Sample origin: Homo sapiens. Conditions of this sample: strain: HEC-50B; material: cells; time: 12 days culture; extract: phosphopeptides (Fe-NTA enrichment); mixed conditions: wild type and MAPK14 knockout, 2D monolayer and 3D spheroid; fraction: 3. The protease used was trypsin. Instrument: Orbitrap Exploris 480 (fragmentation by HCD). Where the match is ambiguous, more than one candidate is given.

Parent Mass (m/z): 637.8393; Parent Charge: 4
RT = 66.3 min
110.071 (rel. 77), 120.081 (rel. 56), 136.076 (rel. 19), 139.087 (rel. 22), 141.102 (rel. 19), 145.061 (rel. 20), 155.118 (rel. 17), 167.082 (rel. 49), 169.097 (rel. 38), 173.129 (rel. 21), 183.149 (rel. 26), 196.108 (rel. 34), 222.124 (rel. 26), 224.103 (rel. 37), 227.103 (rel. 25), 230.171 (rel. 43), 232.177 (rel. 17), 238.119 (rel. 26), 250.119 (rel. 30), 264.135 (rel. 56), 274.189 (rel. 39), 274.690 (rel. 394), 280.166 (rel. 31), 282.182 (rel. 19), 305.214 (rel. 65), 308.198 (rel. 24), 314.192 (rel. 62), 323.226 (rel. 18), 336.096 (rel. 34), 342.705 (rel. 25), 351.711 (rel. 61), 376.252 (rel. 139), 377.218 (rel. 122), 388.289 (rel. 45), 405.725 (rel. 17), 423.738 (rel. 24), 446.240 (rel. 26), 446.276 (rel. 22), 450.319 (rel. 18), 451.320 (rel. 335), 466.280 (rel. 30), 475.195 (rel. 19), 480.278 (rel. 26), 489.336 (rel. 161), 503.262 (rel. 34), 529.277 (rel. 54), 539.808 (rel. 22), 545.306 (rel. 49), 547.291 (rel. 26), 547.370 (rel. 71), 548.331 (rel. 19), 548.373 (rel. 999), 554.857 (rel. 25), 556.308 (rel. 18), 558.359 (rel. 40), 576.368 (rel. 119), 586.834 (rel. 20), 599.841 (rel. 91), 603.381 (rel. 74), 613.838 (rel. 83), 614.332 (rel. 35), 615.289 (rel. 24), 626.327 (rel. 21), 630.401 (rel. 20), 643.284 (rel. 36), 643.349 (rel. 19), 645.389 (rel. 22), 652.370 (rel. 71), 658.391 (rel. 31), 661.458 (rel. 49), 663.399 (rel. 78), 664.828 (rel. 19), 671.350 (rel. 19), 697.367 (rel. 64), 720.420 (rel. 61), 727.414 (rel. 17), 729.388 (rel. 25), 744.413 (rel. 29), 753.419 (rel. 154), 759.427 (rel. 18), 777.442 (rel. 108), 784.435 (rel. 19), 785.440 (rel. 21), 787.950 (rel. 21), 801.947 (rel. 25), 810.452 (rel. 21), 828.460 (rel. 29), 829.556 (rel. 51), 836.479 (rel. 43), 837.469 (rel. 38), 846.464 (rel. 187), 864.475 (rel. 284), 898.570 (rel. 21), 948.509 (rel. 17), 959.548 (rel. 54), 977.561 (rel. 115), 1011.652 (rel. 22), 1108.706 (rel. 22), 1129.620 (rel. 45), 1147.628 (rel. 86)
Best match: (tmtpro)-ALSSGGSITS(ph)PPLS(ph)PALPK(tmtpro)
ID confidence: probable, 95%
Also possible: none close
Modifications: a TMTpro tag on the N-terminus, phosphorylation on S10, phosphorylation on S14 and a TMTpro tag on K19; Formula: C95[13C]14H186N22[15N]4O38P2; Calculated monoisotopic mass: 2547.3248 Da; Error: +1.3 ppm; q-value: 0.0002; Species: Homo sapiens; Stretches of unproven order: T9-S10, P11-A16
Peak labels: y(1) (451.320), y(2) (548.373), y(2)++ (274.690), y(3) (661.458), y(9)++ (652.370), b(1) (376.252), b(2) (489.336), b(3) (576.368), b(4) (663.399), b(5) (720.420), b(6) (777.442), b(7) (864.475), b(8) (977.561), y(6)-H3PO4 (898.570), y(7)-H3PO4 (1011.652), y(8)-H3PO4 (1108.706), y(8)-H3PO4++ (554.857), y(9)-H3PO4++ (603.381), y(13)-H3PO4++ (837.469), b(3)-H2O (558.359), b(4)-H2O (645.389), b(6)-H2O (759.427), b(7)-H2O (846.464), b(8)-H2O (959.548), b(10)-H3PO4 (1147.628), a(7) (836.479), int. PA-CO (141.102), int. SG (145.061), int. PA (169.097), int. PAL (282.182), int. PPL (308.198), int. S(ph)PA (336.096), int. S(ph)PPL (475.195), int. PPLS(ph)PA (643.284), cleaved tag (305.214)